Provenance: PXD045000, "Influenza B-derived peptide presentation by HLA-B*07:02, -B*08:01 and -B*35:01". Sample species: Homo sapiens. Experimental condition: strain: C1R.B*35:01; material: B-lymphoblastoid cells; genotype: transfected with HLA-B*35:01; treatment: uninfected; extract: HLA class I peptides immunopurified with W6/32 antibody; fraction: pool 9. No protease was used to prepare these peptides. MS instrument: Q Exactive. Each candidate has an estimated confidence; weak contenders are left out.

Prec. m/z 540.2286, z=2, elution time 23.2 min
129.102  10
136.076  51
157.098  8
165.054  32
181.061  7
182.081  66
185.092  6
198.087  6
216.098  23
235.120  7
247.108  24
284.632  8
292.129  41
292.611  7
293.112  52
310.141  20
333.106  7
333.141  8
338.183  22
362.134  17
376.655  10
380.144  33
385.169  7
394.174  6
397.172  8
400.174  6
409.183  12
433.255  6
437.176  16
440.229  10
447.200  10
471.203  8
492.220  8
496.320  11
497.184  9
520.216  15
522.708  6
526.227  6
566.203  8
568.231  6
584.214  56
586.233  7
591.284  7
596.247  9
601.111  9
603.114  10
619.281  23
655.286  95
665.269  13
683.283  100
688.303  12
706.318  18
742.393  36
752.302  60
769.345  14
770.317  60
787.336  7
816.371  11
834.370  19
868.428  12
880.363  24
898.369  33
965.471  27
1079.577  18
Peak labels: y1 (182.081), y2 (310.141), y3 (397.172), b2 (185.092), b4 (437.176), b5 (584.214), b5 2+ (292.611), b6 (683.283), b7 (770.317), b8 (898.369), y2-H2O (292.129), y2-NH3 (293.112), y3-NH3 (380.144), b5-CH4SO (520.216), b5-H2O (566.203), b6-CH4SO (619.281), b6-H2O (665.269), b6-H2O 2+ (333.141), b7-CH4SO (706.318), b7-H2O (752.302), b7-H2O 2+ (376.655), b8-CH4SO (834.370), b8-H2O (880.363), a2 (157.098), a4 (409.183), a6 (655.286), int SQ-H2O (198.087), int SQ (216.098), int HM(ox)VS (471.203), int PDHM(ox) (497.184), int PDHM(ox)V (596.247), Y immonium (136.076)
Sequences that fit:
1. SPDHM(ox)VSQY | firm
PTMs: oxidation on M5; Molecular formula: C45H66N12O17S; Error: +3.4 ppm; Bond coverage: 6 of 8; Species: Homo sapiens; Observed mass: 1078.443 Da; Residues whose order the peaks leave open: S1-P2, D3-H4